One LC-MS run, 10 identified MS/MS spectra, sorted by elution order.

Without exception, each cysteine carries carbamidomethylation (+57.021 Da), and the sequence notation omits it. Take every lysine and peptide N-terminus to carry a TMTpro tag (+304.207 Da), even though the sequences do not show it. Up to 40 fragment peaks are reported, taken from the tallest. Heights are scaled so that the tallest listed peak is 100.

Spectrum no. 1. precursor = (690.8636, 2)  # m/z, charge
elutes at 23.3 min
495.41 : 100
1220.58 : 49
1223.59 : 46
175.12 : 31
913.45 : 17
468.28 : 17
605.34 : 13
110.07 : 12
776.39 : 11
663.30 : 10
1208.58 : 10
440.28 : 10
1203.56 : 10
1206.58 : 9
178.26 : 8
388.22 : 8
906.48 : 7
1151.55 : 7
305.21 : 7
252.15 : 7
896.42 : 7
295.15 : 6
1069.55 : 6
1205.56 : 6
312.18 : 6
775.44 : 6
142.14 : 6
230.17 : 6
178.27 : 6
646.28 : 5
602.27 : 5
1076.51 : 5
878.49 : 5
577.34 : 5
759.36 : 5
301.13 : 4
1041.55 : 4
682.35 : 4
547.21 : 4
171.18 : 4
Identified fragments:
y1 175.12
y2 312.18
y5 663.30
y6 776.39
y7 913.45
b1 468.28
b2 605.34
b4 775.44
b4^2 388.22
b5 906.48
b6 1069.55
y2-NH3 295.15
y5-NH3 646.28
y6-NH3 759.36
y7-NH3 896.42
a1 440.28
a2 577.34
a5 878.49
a6 1041.55
parent-NH3^2 682.35
Imm-H 110.07
tag ion 305.21
Peptide call: YHLGMYHR (confidence 0.99)
Mods: only the fixed ones
Elemental formula: C57[13C]7H94N16[15N]2O14S
Cleavages seen: 7 of 7
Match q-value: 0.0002
Organism: Mus musculus

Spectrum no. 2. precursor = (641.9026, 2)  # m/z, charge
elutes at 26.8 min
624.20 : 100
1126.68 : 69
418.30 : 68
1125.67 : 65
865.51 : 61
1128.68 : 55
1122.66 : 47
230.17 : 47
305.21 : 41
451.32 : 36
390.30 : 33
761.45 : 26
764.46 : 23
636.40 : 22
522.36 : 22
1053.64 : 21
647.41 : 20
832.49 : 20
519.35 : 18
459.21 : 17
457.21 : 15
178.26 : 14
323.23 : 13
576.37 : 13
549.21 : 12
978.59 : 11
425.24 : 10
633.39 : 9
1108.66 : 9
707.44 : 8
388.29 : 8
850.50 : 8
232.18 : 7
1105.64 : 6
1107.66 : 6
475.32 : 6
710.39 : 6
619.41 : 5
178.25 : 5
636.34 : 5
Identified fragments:
y1 451.32
y2 522.36
y3 636.40
y4 707.44
y5 764.46
y6 865.51
b1 418.30
b2 519.35
b3 576.37
b4 647.41
b5 761.45
b6 832.49
a1 390.30
a4 619.41
parent-NH3^2 633.39
tag ion 305.21
Peptide call: ITGANAK (confidence 0.99)
Mods: only the fixed ones
Elemental formula: C44[13C]14H101N11[15N]4O16
Cleavages seen: 6 of 6
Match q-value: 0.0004

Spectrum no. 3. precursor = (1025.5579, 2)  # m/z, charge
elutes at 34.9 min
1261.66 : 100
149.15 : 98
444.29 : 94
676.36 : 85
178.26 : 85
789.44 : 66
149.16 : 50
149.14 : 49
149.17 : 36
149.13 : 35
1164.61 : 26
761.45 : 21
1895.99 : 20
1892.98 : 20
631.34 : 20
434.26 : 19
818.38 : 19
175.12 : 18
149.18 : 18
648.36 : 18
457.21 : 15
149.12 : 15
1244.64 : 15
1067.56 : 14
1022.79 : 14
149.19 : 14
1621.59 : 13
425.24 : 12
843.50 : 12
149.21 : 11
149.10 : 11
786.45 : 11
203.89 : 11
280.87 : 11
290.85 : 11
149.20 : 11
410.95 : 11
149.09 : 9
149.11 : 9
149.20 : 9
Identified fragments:
y1 175.12
y4 444.29
y7 786.45
y10 1067.56
y11 1164.61
y12 1261.66
y12^2 631.34
b1 434.26
b4 676.36
b5 789.44
y12-NH3 1244.64
a4 648.36
a5 761.45
Peptide call: EGGQLPPGHSVQDGVLR (confidence 0.99)
Mods: only the fixed ones
Elemental formula: C82[13C]7H145N25[15N]2O28
Cleavages seen: 8 of 16
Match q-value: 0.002
Organism: Mus musculus

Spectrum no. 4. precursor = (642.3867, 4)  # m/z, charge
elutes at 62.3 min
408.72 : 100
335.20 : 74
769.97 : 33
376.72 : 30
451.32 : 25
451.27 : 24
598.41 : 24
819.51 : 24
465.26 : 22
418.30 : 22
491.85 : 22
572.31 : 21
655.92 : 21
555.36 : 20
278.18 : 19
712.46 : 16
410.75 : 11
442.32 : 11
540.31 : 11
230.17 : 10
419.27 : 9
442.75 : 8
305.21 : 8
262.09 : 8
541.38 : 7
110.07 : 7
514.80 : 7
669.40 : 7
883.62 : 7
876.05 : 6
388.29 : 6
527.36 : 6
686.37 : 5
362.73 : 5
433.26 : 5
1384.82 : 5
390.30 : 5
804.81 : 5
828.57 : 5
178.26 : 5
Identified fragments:
y1 451.32
y2 883.62
y2^2 442.32
y3^2 491.85
y4^2 541.38
y5^2 598.41
y6^2 655.92
y7^2 712.46
y8^2 769.97
y9^2 819.51
y10^2 876.05
b1 418.30
b2 555.36
b2^2 278.18
b3 669.40
b3^2 335.20
b4^2 408.72
b5^2 465.26
b6^2 514.80
b7^2 572.31
b9^2 686.37
a1 390.30
a2 527.36
internal-NM[+15.9949] 262.09
Imm-H 110.07
tag ion 305.21
Peptide call: LHNM[+15.9949]IVDLDNVVKK (confidence 0.99)
Mods: oxidation on M4
Elemental formula: C96[13C]21H199N23[15N]6O31S
Cleavages seen: 13 of 13
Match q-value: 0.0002
Organism: Mus musculus

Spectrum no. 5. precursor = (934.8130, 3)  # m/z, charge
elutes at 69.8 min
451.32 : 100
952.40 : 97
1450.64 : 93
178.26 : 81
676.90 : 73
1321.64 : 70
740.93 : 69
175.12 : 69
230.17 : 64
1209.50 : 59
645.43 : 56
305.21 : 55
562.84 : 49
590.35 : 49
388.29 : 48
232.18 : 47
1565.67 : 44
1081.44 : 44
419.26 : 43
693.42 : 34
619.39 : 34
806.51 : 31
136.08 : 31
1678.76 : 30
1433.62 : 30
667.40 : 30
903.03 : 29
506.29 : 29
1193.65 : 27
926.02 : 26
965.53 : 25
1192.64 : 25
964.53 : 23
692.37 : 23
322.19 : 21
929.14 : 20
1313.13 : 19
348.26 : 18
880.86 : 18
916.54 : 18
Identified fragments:
y1 175.12
y2 322.19
y7 952.40
y8 1081.44
y9 1209.50
y11 1450.64
y12 1565.67
y13 1678.76
b1 419.26
b2 506.29
b3 692.37
b4^2 562.84
b5^2 619.39
b6^2 676.90
b7^2 740.93
b10^2 926.02
y11-NH3 1433.62
parent-NH3^3 929.14
Imm-Y 136.08
tag ion 305.21
Peptide call: NSWKIDQLQEGCSYYFR (confidence 0.99)
Mods: only the fixed ones
Elemental formula: C114[13C]14H190N28[15N]4O36S
Cleavages seen: 12 of 16
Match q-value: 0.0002

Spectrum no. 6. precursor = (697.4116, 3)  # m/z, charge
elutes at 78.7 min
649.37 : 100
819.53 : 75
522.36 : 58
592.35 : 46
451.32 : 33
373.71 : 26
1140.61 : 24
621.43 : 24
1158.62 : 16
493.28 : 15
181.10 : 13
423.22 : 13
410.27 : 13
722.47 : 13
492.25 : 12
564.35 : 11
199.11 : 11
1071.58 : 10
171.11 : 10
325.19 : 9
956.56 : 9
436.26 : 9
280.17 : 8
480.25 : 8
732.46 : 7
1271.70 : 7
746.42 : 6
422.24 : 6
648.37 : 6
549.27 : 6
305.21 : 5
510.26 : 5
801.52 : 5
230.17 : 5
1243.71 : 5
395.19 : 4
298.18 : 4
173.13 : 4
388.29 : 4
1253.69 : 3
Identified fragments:
y1 451.32
y2 522.36
y3 621.43
y4 722.47
y5 819.53
y5^2 410.27
b1 436.26
b2 493.28
b3 592.35
b4 649.37
b5 746.42
b7 956.56
b8 1071.58
b9 1158.62
b10 1271.70
y5-H2O 801.52
b9-H2O 1140.61
b10-H2O 1253.69
a3 564.35
a10 1243.71
internal-VA 171.11
internal-PT-H2O 181.10
internal-PT 199.11
internal-SIP-H2O 280.17
internal-SIP 298.18
internal-PPLD 423.22
internal-PPLDS 510.26
tag ion 305.21
Peptide call: MGVGPPLDSIPTVAK (confidence 0.99)
Mods: only the fixed ones
Elemental formula: C82[13C]14H162N18[15N]4O26S
Cleavages seen: 13 of 14
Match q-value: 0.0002
Organism: Mus musculus

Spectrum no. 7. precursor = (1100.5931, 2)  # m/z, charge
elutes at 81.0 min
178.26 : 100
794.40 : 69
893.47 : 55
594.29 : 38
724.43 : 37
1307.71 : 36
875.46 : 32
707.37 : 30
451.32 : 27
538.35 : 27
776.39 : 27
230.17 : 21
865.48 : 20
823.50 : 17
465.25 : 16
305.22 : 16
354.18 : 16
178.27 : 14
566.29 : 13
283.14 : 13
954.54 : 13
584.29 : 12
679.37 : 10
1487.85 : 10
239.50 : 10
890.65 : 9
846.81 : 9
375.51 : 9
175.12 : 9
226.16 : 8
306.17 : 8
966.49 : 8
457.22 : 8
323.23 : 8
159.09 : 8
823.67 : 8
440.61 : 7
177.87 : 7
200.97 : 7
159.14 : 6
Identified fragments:
y1 451.32
y2 538.35
y3 724.43
y4 823.50
y5 954.54
y9 1307.71
b1 465.25
b2 594.29
b3 707.37
b4 794.40
b5 893.47
b4-H2O 776.39
b5-H2O 875.46
a2 566.29
a3 679.37
a5 865.48
internal-PNA 283.14
internal-PNAA 354.18
internal-PNAAMV 584.29
Imm-W 159.09
tag ion 305.22
Peptide call: CELSVPNAAMVWSK (confidence 0.99)
Mods: only the fixed ones
Elemental formula: C85[13C]14H160N20[15N]4O27S2
Cleavages seen: 10 of 13
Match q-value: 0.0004
Organism: Mus musculus

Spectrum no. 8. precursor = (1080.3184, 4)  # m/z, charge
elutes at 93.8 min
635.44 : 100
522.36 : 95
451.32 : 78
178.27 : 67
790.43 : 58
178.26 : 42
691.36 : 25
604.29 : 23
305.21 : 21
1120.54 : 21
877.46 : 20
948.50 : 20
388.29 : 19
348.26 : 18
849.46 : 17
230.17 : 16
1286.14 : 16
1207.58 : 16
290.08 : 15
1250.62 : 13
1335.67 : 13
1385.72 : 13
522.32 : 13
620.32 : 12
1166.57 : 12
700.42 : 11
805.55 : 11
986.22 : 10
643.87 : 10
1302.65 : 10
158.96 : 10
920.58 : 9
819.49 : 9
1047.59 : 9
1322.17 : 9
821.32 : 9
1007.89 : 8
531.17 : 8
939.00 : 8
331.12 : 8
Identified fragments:
y1 451.32
y2 522.36
y3 635.44
y5 805.55
y6 920.58
b3 620.32
b4 691.36
b5 790.43
b6 877.46
b7 948.50
b9 1120.54
b10 1207.58
b18^2 1250.62
b19^2 1286.14
b20^2 1335.67
b11-H2O 1302.65
a6 849.46
internal-CE 290.08
internal-SAGD 331.12
tag ion 305.21
Peptide call: EGEAVSAGDSLCEIETDKAVVTLDANDDGILAK (confidence 0.90)
Mods: only the fixed ones
Elemental formula: C165[13C]21H308N40[15N]6O67S
Cleavages seen: 15 of 32
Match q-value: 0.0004
Organism: Mus musculus

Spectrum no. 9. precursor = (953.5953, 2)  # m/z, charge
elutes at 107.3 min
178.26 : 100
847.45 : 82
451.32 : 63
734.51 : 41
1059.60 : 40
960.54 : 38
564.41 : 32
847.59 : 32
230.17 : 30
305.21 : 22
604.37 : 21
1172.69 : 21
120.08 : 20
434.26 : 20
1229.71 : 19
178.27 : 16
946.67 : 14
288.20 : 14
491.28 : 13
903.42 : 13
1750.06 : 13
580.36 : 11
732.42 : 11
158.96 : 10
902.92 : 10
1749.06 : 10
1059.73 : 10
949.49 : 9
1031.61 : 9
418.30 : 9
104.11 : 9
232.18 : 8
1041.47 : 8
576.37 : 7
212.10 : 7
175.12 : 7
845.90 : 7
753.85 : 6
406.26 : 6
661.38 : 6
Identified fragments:
y1 451.32
y2 564.41
y4 734.51
y5 847.59
y6 946.67
y7 1059.73
b1 434.26
b2 491.28
b3 604.37
b4 732.42
b5 847.45
b6 960.54
b7 1059.60
b8 1172.69
b9 1229.71
a1 406.26
a3 576.37
a7 1031.61
tag ion 305.21
Peptide call: EGLQDIVIGIIK (confidence 0.99)
Mods: only the fixed ones
Elemental formula: C75[13C]14H154N16[15N]4O24
Cleavages seen: 11 of 11
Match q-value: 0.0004
Organism: Mus musculus

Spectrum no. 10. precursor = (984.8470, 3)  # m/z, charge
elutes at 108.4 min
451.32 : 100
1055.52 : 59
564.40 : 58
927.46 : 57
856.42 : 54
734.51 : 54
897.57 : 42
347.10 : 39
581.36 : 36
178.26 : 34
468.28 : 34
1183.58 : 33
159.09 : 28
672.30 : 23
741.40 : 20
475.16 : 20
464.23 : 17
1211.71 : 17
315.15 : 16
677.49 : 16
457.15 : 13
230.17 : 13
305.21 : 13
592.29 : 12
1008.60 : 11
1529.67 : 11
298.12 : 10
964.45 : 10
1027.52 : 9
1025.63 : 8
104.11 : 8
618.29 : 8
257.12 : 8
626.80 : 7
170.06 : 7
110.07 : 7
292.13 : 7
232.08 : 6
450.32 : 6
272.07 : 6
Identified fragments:
y1 451.32
y2 564.40
y3 677.49
y4 734.51
y5 897.57
y6 1025.63
y7 1211.71
b1 468.28
b2 581.36
b3 741.40
b4 856.42
b5 927.46
b6 1055.52
b7 1183.58
b10 1529.67
y6-NH3 1008.60
a6 1027.52
internal-CA 232.08
internal-QQ 257.12
internal-QY 292.13
internal-WQ 315.15
internal-CDA 347.10
internal-CDAQ 475.16
Imm-W 159.09
tag ion 305.21
Peptide call: YLCDAQQCADVIWQYGLLK (confidence 0.99)
Mods: only the fixed ones
Elemental formula: C121[13C]14H208N28[15N]4O37S2
Cleavages seen: 15 of 18
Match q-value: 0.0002
Organism: Mus musculus

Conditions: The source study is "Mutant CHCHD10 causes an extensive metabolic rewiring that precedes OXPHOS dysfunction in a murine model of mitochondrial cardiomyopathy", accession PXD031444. This sample is of Mus musculus origin. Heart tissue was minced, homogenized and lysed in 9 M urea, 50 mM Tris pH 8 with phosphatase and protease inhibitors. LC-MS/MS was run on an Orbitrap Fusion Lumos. Sample conditions: material: heart. Protein digestion was performed with trypsin. Run on Orbitrap Fusion Lumos, fragmented with HCD.